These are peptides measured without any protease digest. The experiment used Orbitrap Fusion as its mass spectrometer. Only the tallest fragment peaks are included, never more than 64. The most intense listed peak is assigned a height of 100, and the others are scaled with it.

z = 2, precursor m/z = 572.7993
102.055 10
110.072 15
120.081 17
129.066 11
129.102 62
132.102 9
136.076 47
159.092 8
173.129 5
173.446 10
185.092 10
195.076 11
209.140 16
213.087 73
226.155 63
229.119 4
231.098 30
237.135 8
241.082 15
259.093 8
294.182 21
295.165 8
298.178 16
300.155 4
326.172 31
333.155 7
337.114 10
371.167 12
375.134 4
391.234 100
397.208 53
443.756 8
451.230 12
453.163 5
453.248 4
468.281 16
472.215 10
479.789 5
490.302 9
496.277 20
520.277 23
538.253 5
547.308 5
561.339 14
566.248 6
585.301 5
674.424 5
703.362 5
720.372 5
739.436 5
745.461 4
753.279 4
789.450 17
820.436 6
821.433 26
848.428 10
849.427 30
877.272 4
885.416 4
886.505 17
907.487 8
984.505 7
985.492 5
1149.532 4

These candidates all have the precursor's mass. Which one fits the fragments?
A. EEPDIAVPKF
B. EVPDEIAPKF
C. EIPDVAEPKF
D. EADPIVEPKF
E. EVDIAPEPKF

Final answer: A, EEPDIAVPKF.

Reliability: secure
Fragment annotation:
y2 294.182
y3 391.234
y4 490.302
y5 561.339
y6 674.424
y7 789.450
y8 886.505
y8(2+) 443.756
b2 259.093
b2-18 241.082
b4-18 453.163
b5-18 566.248
a1 102.055
a2 231.098
int(DIA) 300.155
int(PDI) 326.172
int(PDIA) 397.208
int(PDIAV) 496.277
Imm-F 120.081